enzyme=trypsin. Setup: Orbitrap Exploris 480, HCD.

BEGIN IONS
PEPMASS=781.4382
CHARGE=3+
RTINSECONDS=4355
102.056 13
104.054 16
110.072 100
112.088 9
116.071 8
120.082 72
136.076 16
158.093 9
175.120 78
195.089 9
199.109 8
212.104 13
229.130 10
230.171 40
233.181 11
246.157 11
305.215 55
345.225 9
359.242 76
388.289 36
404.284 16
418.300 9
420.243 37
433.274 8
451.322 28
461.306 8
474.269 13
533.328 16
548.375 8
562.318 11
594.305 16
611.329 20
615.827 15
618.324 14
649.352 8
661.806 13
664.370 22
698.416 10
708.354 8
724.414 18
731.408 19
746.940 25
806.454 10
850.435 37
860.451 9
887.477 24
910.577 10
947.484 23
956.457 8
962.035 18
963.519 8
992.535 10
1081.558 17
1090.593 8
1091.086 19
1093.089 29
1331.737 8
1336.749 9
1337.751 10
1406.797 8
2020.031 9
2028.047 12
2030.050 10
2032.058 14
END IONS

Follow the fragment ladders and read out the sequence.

The neutral mass of the precursor (m/z 781.4382, 3+) is 2341.293 Da.

y series, reading in from the C-terminus, initial value water plus a proton (19.018):
y1 175.120: +156.102 = R
y2 246.157: +71.037 = A
y3 359.242: +113.085 = L/I
y4 474.269: +115.027 = D
y6 618.324: +144.055 = a gap that may be G + S (this step gives no order)
y7 731.408: +113.084 = L/I
y8 860.451: +129.043 = E
y9 947.484: +87.033 = S
Last y ion to whole peptide (MH+): 1394.82 = an unassigned stretch

Starting from a proton (1.007), the b series reads from the N-terminus:
b1 420.243: +419.236 = D with the terminal +304.21
b2 533.328: +113.085 = L/I
b3 664.370: +131.042 = M
b? 850.435: +186.065 = a gap that may be W, or A + D, or E + G (this step gives no order)
b? 963.519: +113.084 = L/I

b 963.519 plus y 947.484 differs from the neutral mass plus two protons by 432.30 = K(+304.21)

Reading, N- to C-terminus: (tmtpro)-DLM[gap 186.065]LK(tmtpro)SEL[gap 144.055]DLAR (unresolved stretches are given as masses). I and L are not distinguished.

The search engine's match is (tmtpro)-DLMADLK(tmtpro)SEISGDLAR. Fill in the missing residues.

186.065 = AD (calculated 186.064)
144.055 = SG (calculated 144.053)
The peptide's calculated mass is 2341.281 Da.

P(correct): 0.99
Peak identities:
175.120 y1
246.157 y2
359.242 y3
474.269 y4
618.324 y6
731.408 y7
860.451 y8
947.484 y9
746.940 y11 2+
962.035 y15 2+
420.243 b1
533.328 b2
664.370 b3
850.435 b5
963.519 b6
698.416 b7 2+
806.454 b9 2+
992.535 b13 2+
158.093 y1-NH3
229.130 y2-NH3
102.056 imm. E
104.054 imm. M
112.088 imm. R-NH3
305.215 cleaved tag